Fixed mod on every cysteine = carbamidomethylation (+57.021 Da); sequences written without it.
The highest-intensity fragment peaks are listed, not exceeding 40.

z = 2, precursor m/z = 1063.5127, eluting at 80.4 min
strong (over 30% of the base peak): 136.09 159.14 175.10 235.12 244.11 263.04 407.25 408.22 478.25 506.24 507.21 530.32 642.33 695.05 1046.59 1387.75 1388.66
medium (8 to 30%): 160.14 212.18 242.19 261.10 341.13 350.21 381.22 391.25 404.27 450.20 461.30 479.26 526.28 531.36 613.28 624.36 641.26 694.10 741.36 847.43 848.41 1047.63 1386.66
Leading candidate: VYWGYAPNESLSNDELIR, probability 0.90
Molecular formula: C96H140N24O31
Intensity explained: 42%
Backbone bonds with an ion: 6 of 17
Precursor neutral mass: 2125.011 Da
Peaks accounted for:
| m/z | ion |
|---|---|
| 175.10 | y1 |
| 530.32 | y4 |
| 1046.59 | y9 |
| 1386.66 | y12 |
| 694.10 | y12++ |
| 263.04 | b2 |
| 506.24 | b4 |
| 741.36 | y6-H2O |
| 235.12 | a2 |
| 478.25 | a4 |
| 641.26 | a5 |
| 136.09 | Y immonium |
| 159.14 | W immonium |
| 1047.63 | y9 isotope |

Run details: Conditions of this sample: organism: Salmonella enterica serovar Typhimurium; material: cells; medium: M9CA medium with glucose. Enzyme used for proteolysis: trypsin. The mass spectrometer used for acquisition was Orbitrap Fusion Lumos. Fragments were measured at unit resolution, so match them within 0.5 m/z.